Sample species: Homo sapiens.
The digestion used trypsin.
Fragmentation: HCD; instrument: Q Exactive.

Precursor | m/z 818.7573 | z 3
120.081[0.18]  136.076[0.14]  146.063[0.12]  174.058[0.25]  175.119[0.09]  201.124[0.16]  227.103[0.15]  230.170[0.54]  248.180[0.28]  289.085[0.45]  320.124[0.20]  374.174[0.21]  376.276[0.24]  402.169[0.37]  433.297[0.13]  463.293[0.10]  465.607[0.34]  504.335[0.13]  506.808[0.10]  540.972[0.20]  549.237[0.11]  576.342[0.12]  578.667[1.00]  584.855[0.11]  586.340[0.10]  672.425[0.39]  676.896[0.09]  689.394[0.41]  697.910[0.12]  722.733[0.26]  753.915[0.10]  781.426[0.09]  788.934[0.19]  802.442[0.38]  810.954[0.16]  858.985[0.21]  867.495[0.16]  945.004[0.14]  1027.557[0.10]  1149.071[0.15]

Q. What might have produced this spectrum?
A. {"(ac)-MDLFGDLPEPERSPRPAAGK(tmt)": 0.99}

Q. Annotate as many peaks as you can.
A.
- immonium F, 120.081
- a1, 146.063
- b1, 174.058
- PE internal, 227.103
- whole tag, 230.170
- b2, 289.085
- FGD internal, 320.124
- a3, 374.174
- y1, 376.276
- b3, 402.169
- y2, 433.297
- y7^2, 463.293
- y3, 504.335
- y8^2, 506.808
- b4, 549.237
- y9-NH3^2, 576.342
- y9^2, 584.855
- y5, 672.425
- y11-NH3^2, 689.394
- y11^2, 697.910
- y18^3, 722.733
- y12-NH3^2, 753.915
- y13-NH3^2, 802.442
- y13^2, 810.954
- y14-NH3^2, 858.985
- y14^2, 867.495
- y16-NH3^2, 945.004